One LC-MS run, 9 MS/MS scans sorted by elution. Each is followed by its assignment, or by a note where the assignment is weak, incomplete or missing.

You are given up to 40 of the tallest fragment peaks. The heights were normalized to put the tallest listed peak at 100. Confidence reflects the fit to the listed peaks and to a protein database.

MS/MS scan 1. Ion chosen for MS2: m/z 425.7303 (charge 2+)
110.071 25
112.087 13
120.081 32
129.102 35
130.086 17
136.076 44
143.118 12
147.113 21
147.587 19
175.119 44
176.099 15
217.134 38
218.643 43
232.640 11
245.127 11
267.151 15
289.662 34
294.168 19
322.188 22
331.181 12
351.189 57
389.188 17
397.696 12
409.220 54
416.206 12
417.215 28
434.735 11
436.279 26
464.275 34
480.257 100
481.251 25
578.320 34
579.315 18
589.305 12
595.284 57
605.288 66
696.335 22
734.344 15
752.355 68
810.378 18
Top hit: QKNAFSR (moderate); or RVDFASR (very weak)
More than one sequence is compatible with the scan.
Assigned peaks (best match):
110.071 25 unknown
112.087 13 immonium R-17
120.081 32 immonium F
129.102 35 unknown
130.086 17 unknown
136.076 44 unknown
143.118 12 unknown
147.113 21 unknown
147.587 19 unknown
175.119 44 y1
176.099 15 unknown
217.134 38 unknown
218.643 43 unknown
232.640 11 unknown
245.127 11 y2-17
267.151 15 unknown
289.662 34 unknown
294.168 19 unknown
322.188 22 unknown
331.181 12 unknown
351.189 57 unknown
389.188 17 unknown
397.696 12 unknown
409.220 54 y3
416.206 12 unknown
417.215 28 precursor-17^2
434.735 11 unknown
436.279 26 unknown
464.275 34 unknown
480.257 100 y4
481.251 25 unknown
578.320 34 unknown
579.315 18 unknown
589.305 12 b5
595.284 57 unknown
605.288 66 unknown
696.335 22 unknown
734.344 15 unknown
752.355 68 unknown
810.378 18 unknown
Likely co-fragmented peptide: RHGLNTDASFR, charge 3, m/z 425.22; its peaks: b2 294.17, y2 322.19, b3 351.19, b4 464.28, y5 595.28, y6 696.34, y7 810.38

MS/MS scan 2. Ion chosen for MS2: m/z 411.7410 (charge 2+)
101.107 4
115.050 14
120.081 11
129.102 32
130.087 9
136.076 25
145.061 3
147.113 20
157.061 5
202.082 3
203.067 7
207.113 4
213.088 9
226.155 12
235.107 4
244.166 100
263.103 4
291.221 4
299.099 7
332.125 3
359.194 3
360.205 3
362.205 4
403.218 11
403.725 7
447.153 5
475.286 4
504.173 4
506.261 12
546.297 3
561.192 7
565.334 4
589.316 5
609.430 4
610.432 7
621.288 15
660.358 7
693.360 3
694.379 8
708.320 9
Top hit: KEFGTLK (moderate)
Assigned peaks:
101.107 4 a1
115.050 14 unknown
120.081 11 immonium F
129.102 32 y1-18
130.087 9 y1-17
136.076 25 unknown
145.061 3 unknown
147.113 20 y1
157.061 5 unknown
202.082 3 unknown
203.067 7 unknown
207.113 4 unknown
213.088 9 unknown
226.155 12 unknown
235.107 4 unknown
244.166 100 unknown
263.103 4 unknown
291.221 4 unknown
299.099 7 unknown
332.125 3 unknown
359.194 3 unknown
360.205 3 unknown
362.205 4 unknown
403.218 11 unknown
403.725 7 unknown
447.153 5 unknown
475.286 4 unknown
504.173 4 unknown
506.261 12 unknown
546.297 3 unknown
561.192 7 unknown
565.334 4 y5
589.316 5 unknown
609.430 4 unknown
610.432 7 unknown
621.288 15 unknown
660.358 7 unknown
693.360 3 unknown
694.379 8 y6
708.320 9 unknown
Likely co-fragmented peptide: GGSDFDPK, charge 2, m/z 411.69; its peaks: b2 115.05, b3 202.08, y2 244.17, y3 359.19, y4 506.26, y5 621.29, y6 708.32

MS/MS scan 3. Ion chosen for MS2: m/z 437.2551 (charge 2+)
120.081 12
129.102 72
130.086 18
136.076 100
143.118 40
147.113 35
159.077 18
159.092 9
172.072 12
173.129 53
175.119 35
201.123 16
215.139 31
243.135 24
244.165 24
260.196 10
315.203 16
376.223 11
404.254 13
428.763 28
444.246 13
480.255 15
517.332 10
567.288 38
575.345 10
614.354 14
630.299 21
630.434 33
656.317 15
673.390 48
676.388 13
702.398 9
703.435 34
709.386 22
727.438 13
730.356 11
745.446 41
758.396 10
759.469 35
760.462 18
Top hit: TVANIVEK (very weak)
Assigned peaks:
120.081 12 unknown
129.102 72 y1-18
130.086 18 y1-17
136.076 100 unknown
143.118 40 unknown
147.113 35 y1
159.077 18 unknown
159.092 9 unknown
172.072 12 unknown
173.129 53 a2
175.119 35 unknown
201.123 16 b2
215.139 31 unknown
243.135 24 unknown
244.165 24 a3
260.196 10 unknown
315.203 16 unknown
376.223 11 unknown
404.254 13 unknown
428.763 28 unknown
444.246 13 unknown
480.255 15 unknown
517.332 10 unknown
567.288 38 unknown
575.345 10 unknown
614.354 14 unknown
630.299 21 unknown
630.434 33 unknown
656.317 15 unknown
673.390 48 y6
676.388 13 unknown
702.398 9 unknown
703.435 34 unknown
709.386 22 b7-18
727.438 13 unknown
730.356 11 unknown
745.446 41 unknown
758.396 10 unknown
759.469 35 unknown
760.462 18 unknown

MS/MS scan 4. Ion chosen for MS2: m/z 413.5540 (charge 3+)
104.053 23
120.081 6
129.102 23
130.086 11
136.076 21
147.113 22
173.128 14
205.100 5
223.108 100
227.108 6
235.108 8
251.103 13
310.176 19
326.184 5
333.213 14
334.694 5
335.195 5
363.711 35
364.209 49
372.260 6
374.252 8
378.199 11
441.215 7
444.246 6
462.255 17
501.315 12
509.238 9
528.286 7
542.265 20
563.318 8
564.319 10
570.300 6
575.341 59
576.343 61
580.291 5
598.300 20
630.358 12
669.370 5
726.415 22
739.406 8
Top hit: TDNKVLNGSYK (weak); or KLETSGLMSGSK as its M+1 isotope (very weak)
More than one sequence is compatible with the scan.
Assigned peaks (best match):
104.053 23 unknown
120.081 6 unknown
129.102 23 y1-18
130.086 11 y1-17
136.076 21 immonium Y
147.113 22 y1
173.128 14 unknown
205.100 5 unknown
223.108 100 unknown
227.108 6 unknown
235.108 8 unknown
251.103 13 unknown
310.176 19 y2
326.184 5 unknown
333.213 14 unknown
334.694 5 unknown
335.195 5 unknown
363.711 35 unknown
364.209 49 unknown
372.260 6 unknown
374.252 8 unknown
378.199 11 unknown
441.215 7 b4-18
444.246 6 unknown
462.255 17 unknown
501.315 12 unknown
509.238 9 unknown
528.286 7 unknown
542.265 20 unknown
563.318 8 unknown
564.319 10 unknown
570.300 6 unknown
575.341 59 unknown
576.343 61 unknown
580.291 5 unknown
598.300 20 unknown
630.358 12 unknown
669.370 5 unknown
726.415 22 unknown
739.406 8 unknown

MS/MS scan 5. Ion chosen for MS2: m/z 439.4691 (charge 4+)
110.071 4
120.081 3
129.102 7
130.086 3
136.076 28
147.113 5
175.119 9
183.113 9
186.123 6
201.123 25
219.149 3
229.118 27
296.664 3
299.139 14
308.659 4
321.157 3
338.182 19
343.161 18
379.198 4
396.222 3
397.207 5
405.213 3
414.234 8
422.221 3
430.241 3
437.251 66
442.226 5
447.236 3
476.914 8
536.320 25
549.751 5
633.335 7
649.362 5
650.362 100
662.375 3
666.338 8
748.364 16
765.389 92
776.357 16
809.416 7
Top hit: not identified
A peptide near this m/z would explain some peaks: LDNVVYR, charge 2, m/z 439.74; its peaks: y1 175.12, b2 229.12, y2 338.18, b3 343.16, y3 437.25, b4 442.23, y4 536.32, y5 650.36, y6 765.39

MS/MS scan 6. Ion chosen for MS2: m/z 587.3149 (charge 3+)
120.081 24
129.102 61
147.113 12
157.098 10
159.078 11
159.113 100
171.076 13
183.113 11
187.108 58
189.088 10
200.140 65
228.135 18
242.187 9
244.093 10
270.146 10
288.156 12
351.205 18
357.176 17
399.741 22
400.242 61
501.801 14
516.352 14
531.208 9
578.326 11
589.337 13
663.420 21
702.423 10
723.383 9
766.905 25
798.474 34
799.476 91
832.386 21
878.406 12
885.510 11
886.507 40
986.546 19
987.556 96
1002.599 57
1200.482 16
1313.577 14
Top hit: VSQAISAGDQTLPTFPK (moderate)
Assigned peaks:
120.081 24 immonium F
129.102 61 y1-18
147.113 12 y1
157.098 10 unknown
159.078 11 unknown
159.113 100 a2
171.076 13 unknown
183.113 11 unknown
187.108 58 b2
189.088 10 unknown
200.140 65 unknown
228.135 18 unknown
242.187 9 unknown
244.093 10 int. AGD
270.146 10 unknown
288.156 12 unknown
351.205 18 unknown
357.176 17 unknown
399.741 22 unknown
400.242 61 unknown
501.801 14 unknown
516.352 14 unknown
531.208 9 unknown
578.326 11 unknown
589.337 13 y5
663.420 21 unknown
702.423 10 y6
723.383 9 y14^2
766.905 25 unknown
798.474 34 unknown
799.476 91 unknown
832.386 21 unknown
878.406 12 unknown
885.510 11 unknown
886.507 40 unknown
986.546 19 unknown
987.556 96 unknown
1002.599 57 unknown
1200.482 16 unknown
1313.577 14 unknown

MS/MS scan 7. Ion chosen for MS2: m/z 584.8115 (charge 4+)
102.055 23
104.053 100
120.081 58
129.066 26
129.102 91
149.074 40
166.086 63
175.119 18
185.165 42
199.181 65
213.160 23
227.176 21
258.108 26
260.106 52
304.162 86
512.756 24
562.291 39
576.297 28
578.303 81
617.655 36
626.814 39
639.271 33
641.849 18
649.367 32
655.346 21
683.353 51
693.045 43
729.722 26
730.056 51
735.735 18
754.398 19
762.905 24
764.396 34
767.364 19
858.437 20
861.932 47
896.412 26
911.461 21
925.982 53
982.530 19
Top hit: unknown

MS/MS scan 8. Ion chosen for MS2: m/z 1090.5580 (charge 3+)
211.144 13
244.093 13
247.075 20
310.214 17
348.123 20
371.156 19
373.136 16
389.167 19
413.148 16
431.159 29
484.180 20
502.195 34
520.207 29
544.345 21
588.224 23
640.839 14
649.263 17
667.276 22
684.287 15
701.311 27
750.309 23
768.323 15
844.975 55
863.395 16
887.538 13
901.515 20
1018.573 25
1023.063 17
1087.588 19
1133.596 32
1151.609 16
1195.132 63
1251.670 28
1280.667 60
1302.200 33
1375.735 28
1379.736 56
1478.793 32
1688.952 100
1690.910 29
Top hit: unknown

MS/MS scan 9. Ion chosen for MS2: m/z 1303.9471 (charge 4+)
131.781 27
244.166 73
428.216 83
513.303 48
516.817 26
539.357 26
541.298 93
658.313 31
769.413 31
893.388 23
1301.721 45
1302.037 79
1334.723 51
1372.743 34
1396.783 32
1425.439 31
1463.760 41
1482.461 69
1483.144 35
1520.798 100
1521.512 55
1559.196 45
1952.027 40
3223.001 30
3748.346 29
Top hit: no peptide assigned

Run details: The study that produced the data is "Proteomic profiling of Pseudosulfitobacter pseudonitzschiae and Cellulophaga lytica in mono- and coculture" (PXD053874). Organisms in this study: Cellulophaga lytica and Pseudosulfitobacter pseudonitzschiae. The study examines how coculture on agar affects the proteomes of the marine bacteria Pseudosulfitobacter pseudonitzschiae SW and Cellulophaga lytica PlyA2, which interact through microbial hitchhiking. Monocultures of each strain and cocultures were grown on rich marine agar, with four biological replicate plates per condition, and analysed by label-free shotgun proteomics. Proteolysis was carried out with trypsin. The instrument was Orbitrap Exploris 480, and the fragmentation method was HCD.